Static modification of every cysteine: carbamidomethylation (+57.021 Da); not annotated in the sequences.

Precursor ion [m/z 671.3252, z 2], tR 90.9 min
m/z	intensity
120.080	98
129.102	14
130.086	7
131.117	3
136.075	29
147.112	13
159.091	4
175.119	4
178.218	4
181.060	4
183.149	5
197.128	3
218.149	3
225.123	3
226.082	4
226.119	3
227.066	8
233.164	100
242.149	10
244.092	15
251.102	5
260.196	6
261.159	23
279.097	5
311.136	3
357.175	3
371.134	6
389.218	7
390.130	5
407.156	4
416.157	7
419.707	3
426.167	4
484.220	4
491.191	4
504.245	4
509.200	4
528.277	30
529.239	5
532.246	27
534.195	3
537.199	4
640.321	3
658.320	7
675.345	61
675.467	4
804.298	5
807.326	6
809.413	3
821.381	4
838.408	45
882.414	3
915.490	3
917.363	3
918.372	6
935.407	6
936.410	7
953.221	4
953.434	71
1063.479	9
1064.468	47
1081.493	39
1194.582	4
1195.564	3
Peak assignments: imm. F at 120.080; y1-H2O at 129.102; y1-NH3 at 130.086; imm. Y at 136.075; y1 at 147.112; a2 at 233.164; int. LQ at 242.149; int. QD at 244.092; int. DY-CO at 251.102; y2 at 260.196; b2 at 261.159; int. DY at 279.097; int. YF at 311.136; int. LQD at 357.175; b3 at 389.218; int. QDY at 407.156; int. FD[Dehydrated]GN at 416.157; y7^2 at 419.707; int. DYF at 426.167; b4 at 504.245; y5 at 528.277; y9-H2O^2 at 532.246; y6-NH3 at 658.320; y6 at 675.345; y7-NH3 at 821.381; y7 at 838.408; y8-NH3 at 936.410; y8 at 953.434; y9-H2O at 1063.479; y9 at 1081.493; y10 at 1194.582
Proposed peptides: {"FLQDYFD[Dehydrated]GNLK": 0.85}
Elemental formula: C64H88N14O18 | Error: -3.2 ppm | Backbone bonds with an ion: 8 of 10 | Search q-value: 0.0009 | Protein match: Protein disulfide-isomerase A3 (PDIA3, P30101) | Location: 352-362 | Taxon: Homo sapiens

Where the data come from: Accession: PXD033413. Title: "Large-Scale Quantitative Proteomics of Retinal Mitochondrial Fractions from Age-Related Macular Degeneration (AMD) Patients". Source species: Homo sapiens. The protease used was trypsin. Mass spectrometer: Orbitrap Fusion Lumos.